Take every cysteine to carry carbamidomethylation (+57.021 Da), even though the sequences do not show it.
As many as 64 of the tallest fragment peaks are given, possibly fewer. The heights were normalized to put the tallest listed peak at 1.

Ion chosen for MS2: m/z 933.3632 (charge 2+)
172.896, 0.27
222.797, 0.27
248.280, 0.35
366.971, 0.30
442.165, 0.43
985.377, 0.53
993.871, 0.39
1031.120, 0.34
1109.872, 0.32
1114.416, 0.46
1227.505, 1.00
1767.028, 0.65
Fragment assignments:
m/z 985.377: y8
m/z 1114.416: y9
m/z 1227.505: y10
Leading candidate: SSSDDFIESDDNEDYK
Match confidence: low

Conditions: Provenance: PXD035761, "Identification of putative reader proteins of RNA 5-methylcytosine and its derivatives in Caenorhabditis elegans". The origin of the sample is Caenorhabditis elegans. Conditions of this sample: material: whole worm lysate, RNA bait pulldown; time: gravid adult; medium: NGM plates with E. coli HB101. Digest: trypsin. The experiment used Q Exactive as its mass spectrometer. Note that fragments of known charge are reported as if singly charged.